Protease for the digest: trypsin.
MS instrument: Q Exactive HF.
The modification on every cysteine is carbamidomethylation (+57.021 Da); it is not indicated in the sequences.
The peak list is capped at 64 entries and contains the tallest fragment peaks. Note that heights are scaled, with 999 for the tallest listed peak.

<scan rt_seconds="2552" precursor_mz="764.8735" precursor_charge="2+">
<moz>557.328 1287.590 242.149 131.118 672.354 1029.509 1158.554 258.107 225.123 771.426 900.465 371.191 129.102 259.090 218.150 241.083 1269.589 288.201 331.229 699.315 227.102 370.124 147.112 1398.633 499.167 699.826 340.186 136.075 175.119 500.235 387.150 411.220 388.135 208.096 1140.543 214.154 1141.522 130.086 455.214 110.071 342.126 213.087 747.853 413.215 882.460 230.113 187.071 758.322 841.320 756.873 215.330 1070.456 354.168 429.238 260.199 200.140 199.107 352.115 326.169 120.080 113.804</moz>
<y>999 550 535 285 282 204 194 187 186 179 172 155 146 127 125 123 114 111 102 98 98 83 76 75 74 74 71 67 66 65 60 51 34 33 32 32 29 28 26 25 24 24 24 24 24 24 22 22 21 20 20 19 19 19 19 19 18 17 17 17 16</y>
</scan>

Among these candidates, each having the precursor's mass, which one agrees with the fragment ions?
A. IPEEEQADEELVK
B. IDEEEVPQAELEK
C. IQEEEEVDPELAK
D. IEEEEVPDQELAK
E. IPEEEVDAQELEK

Best fit: C
Matched b and y ions: 2 for A, 1 for B, 14 for C, 3 for D and 2 for E.

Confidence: 99%
What each peak is: 147.112 [y1], 218.150 [y2], 331.229 [y3], 557.328 [y5], 672.354 [y6], 771.426 [y7], 900.465 [y8], 1029.509 [y9], 1158.554 [y10], 1287.590 [y11], 242.149 [b2], 371.191 [b3], 500.235 [b4], 758.322 [b6], 129.102 [y1-H2O], 130.086 [y1-NH3], 200.140 [y2-H2O], 882.460 [y8-H2O], 1140.543 [y10-H2O], 1141.522 [y10-NH3], 1269.589 [y11-H2O], 1398.633 [y12-NH3], 225.123 [b2-NH3], 354.168 [b3-NH3], 214.154 [a2], 199.107 [internal PE-CO], 213.087 [internal DP], 227.102 [internal PE], 230.113 [internal QE-CO], 241.083 [internal EE-H2O], 258.107 [internal QE], 259.090 [internal EE], 340.186 [internal PEL], 342.126 [internal DPE], 370.124 [internal EEE-H2O], 387.150 [internal QEE], 388.135 [internal EEE], 411.220 [internal PELA], 455.214 [internal DPEL]